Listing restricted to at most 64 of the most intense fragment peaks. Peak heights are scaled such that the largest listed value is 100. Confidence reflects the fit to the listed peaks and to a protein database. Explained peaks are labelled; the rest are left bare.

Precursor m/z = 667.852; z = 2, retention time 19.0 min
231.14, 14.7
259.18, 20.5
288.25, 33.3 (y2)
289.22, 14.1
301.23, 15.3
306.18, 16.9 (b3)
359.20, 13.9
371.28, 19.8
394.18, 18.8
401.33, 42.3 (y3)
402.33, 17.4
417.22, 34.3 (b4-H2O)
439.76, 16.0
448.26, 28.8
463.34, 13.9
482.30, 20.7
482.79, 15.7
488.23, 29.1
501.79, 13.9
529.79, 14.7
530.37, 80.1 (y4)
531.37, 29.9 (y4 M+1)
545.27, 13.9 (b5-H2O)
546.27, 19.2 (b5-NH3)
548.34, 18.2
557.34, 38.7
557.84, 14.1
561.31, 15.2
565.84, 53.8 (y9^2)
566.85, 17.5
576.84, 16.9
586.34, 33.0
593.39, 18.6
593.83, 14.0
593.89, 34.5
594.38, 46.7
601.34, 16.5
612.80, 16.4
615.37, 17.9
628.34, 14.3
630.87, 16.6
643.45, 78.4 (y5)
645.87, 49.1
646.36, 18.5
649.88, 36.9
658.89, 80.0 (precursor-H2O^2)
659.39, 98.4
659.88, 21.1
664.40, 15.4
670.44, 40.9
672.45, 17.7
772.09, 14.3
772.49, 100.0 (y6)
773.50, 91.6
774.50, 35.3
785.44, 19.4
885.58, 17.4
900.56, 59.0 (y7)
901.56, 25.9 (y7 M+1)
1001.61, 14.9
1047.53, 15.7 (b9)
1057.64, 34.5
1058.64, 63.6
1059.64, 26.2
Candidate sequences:
1. GFTEQEIELLR (99%)
Modifications: none
Molecular formula: C59H95N15O20
Monoisotopic mass: 1333.6878 Da
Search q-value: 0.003
Protein's organism: Saccharomyces cerevisiae
Neutral mass: 1333.689 Da

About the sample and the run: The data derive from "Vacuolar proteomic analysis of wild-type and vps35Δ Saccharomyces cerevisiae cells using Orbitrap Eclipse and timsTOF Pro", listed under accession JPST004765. Derived from Saccharomyces cerevisiae. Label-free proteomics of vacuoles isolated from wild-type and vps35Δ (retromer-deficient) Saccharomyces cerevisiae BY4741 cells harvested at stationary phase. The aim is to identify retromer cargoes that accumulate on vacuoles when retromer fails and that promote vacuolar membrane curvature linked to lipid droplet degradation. Sample conditions: strain: BY4741; material: isolated vacuoles; genotype: wild type; time: stationary phase. Digested with trypsin. Fragment m/z values are accurate only to about 0.5.